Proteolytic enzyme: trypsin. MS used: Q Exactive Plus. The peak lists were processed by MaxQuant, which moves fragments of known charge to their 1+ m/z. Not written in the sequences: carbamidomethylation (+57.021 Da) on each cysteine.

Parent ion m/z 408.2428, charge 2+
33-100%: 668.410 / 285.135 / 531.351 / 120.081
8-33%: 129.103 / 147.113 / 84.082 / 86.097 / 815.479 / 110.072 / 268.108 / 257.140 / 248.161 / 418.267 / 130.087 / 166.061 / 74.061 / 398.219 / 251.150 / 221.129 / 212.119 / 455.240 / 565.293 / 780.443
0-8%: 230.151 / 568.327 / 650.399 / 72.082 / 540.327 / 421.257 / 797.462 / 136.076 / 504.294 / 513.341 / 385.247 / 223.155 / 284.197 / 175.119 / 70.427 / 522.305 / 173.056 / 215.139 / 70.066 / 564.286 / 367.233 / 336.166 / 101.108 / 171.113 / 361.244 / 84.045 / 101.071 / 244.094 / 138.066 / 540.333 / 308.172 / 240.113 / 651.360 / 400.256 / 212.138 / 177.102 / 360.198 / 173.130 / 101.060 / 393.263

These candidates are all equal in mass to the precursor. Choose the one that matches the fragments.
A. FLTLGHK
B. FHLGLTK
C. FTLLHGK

B, that is, FHLGLTK. How many b and y ions match? 2 for A, 10 for B and 2 for C.

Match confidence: 99%
Interpreted peaks: y6 (668.410), b2 (285.135), y5 (531.351), imm F (120.081), y1-H2O (129.103), y1 (147.113), imm K-NH3 (84.082), imm L/I (86.097), precursor (815.479), imm H (110.072), a2 (257.140), y2 (248.161), y4 (418.267), y1-NH3 (130.087), imm T (74.061), b3 (398.219), internal HL (251.150), b4 (455.240), y2-H2O (230.151), b5 (568.327), y6-H2O (650.399), a5 (540.327), internal HLGL (421.257), y5-H2O (513.341), internal LGLT (385.247), internal HL-CO (223.155), internal LGL (284.197), internal LT (215.139), imm K (101.108), internal LG (171.113), y3 (361.244), internal HLG (308.172), b6-H2O (651.360), y4-H2O (400.256)